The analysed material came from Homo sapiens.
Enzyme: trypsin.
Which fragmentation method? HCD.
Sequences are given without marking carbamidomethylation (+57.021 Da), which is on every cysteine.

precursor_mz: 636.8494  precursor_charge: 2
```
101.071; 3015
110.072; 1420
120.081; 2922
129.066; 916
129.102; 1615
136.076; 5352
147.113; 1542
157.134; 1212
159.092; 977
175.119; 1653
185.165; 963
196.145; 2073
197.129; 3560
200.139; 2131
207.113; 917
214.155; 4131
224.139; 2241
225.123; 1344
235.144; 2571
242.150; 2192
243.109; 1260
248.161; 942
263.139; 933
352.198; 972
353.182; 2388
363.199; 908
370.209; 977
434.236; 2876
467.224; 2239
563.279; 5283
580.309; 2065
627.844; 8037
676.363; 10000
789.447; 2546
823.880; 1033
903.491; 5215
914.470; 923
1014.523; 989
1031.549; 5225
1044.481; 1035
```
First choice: QLQNIIQ(+0.98)ATSR
Confidence: confident, 99%
Chemical formula: C53H93N17O19
Theoretical neutral mass: 1271.6834 Da
Explained intensity: 66%
Bond coverage: 8 of 10
Source protein: Desmoplakin (DSP, P15924)
Residues: 271-281
Species: Homo sapiens
Precursor neutral mass: 1271.684 Da
Order taken from the database: Q1-L2, T9-S10
Ion assignments: 676.36 [y6], 627.84 [prec-18^2], 563.28 [y5], 1031.55 [y9], 903.49 [y8], 214.16 [a2], 101.07 [a1], 434.24 [y4], 789.45 [y7], 353.18 [b3-17], 224.14 [b2-18], 467.22 [b4-17], 242.15 [b2], 580.31 [b5-17], 175.12 [y1], 225.12 [b2-17], 243.11 [internal-QN], 1014.52 [y9-17], 370.21 [b3], 352.20 [b3-18], 363.20 [y3]